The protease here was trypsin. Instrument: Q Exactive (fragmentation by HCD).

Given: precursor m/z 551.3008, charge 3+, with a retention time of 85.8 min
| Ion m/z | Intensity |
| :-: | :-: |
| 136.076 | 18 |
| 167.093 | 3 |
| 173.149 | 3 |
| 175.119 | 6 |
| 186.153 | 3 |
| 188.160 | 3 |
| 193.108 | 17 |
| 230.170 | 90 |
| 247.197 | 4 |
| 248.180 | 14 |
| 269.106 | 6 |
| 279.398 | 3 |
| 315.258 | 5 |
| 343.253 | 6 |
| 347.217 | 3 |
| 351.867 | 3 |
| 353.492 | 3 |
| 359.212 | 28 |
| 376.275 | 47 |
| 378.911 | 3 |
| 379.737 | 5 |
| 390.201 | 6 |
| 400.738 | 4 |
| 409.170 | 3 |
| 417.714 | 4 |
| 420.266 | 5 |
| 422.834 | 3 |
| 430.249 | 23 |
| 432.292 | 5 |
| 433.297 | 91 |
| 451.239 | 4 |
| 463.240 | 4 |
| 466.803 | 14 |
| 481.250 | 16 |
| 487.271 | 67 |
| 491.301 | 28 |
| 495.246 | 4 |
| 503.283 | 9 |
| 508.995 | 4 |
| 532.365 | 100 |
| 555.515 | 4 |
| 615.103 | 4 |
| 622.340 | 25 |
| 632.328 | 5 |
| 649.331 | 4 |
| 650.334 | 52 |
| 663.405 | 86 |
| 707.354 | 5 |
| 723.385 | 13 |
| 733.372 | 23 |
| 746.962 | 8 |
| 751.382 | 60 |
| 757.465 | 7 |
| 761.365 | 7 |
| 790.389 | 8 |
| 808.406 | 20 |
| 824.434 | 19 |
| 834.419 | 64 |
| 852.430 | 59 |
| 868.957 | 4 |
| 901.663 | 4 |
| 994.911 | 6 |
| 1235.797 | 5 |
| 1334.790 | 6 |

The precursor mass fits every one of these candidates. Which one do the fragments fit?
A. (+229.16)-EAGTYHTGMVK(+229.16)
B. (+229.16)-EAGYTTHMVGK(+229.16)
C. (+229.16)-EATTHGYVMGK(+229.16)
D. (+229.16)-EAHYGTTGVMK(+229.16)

Candidate B. Matched b and y ion counts: 7 for A, 12 for B, 6 for C and 5 for D.

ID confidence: 0.99
Fragment ions: 136.076 = Y immonium; 230.170 = whole tag; 269.106 = HM internal; 359.212 = b1; 376.275 = y1; 400.738 = y5^2; 430.249 = b2; 433.297 = y2; 487.271 = b3; 495.246 = b7^2; 532.365 = y3; 622.340 = a4; 632.328 = b4-18; 650.334 = b4; 663.405 = y4; 723.385 = a5; 733.372 = b5-18; 751.382 = b5; 824.434 = a6; 834.419 = b6-18; 852.430 = b6